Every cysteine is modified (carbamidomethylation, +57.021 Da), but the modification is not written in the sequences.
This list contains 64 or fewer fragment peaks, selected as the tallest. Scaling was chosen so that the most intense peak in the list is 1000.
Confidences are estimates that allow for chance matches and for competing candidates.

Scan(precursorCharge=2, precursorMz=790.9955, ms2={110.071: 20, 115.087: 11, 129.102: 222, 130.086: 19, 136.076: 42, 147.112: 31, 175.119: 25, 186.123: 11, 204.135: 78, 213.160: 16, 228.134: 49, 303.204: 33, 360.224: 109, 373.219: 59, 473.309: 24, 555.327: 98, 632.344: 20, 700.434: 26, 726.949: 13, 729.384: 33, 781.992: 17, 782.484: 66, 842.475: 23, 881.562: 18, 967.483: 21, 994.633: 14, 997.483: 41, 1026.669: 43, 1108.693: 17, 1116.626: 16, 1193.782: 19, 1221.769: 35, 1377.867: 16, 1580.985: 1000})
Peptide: RIAVDKVVINIGVGK
Reliability: 99%
Theoretical neutral mass: 1579.9774 Da
Precursor mass error: -0.6 ppm
Share of listed intensity explained: 83%
Cleavages seen: 9 of 14
Organism: Nitrososphaera viennensis
Measured neutral mass: 1579.976 Da
Stretches of unproven order: R1-D5, K6-V7
Peaks accounted for:
| m/z | ion |
|---|---|
| 129.102 | y1-H2O |
| 130.086 | y1-NH3 |
| 147.112 | y1 |
| 186.123 | y2-H2O |
| 204.135 | y2 |
| 303.204 | y3 |
| 360.224 | y4 |
| 473.309 | y5 |
| 555.327 | b5 |
| 700.434 | y7 |
| 781.992 | p-H2O^2+ |
| 782.484 | b7 |
| 881.562 | b8 |
| 994.633 | b9 |
| 1026.669 | y10 |
| 1108.693 | b10 |
| 1193.782 | a11 |
| 1221.769 | b11 |
| 1377.867 | b13 |
| 1580.985 | p |

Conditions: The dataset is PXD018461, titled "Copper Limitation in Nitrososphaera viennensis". Sample source (organism): Nitrososphaera viennensis EN76. Recorded for this sample: strain: EN76; material: cells; treatment: copper limitation (TETA chelator); time: 13 days; extract: TRIzol protein extract. Enzyme: trypsin. The data come from Q Exactive Plus. Fragments with a clear isotope pattern were recalculated as singly charged ions.